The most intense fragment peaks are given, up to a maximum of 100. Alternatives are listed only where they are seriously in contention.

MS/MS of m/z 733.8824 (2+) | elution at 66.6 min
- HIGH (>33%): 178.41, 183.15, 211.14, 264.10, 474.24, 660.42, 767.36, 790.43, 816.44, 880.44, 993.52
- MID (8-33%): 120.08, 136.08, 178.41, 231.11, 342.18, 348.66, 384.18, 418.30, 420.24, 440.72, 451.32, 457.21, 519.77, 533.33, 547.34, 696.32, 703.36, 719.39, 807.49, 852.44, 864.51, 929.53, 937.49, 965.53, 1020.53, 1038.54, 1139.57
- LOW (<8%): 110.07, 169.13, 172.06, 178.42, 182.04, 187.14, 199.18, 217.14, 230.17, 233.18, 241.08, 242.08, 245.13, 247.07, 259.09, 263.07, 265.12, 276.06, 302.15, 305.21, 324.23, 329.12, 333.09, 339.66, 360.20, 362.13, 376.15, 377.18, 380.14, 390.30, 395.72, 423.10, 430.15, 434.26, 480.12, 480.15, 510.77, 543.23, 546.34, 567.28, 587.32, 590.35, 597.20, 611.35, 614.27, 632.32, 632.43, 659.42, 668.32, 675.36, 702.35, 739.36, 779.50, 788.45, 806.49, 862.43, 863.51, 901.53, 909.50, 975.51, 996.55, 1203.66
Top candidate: [TMTpro]-DM[Oxidation]EALLPLMN, probability 0.99
Calculated mass: 1465.7481 Da
Intensity explained: 41%
Protein's organism: Homo sapiens
Specificity: one end was not made by the enzyme
Order not fixed by the main ion series: M9-N10
Peak assignments:
- y2, 264.10
- y3, 377.18
- y4, 474.24
- y5, 587.32
- b1, 420.24
- b2, 567.28
- b3, 696.32
- b4, 767.36
- b5, 880.44
- b6, 993.52
- b8, 1203.66
- y2-NH3, 247.07
- y4-NH3, 457.21
- b3-CH4SO, 632.32
- b4-CH4SO, 703.36
- b5-CH4SO, 816.44
- b5-H2O, 862.43
- b6-CH4SO, 929.53
- b6-H2O, 975.51
- a3, 668.32
- a4, 739.36
- a5, 852.44
- a6, 965.53
- int. LLP, 324.23
- int. PLM, 342.18
- cleaved tag, 305.21

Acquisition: Material from Homo sapiens was analysed. The protease used was trypsin. Recorded with HCD fragmentation (instrument: Orbitrap Fusion Lumos).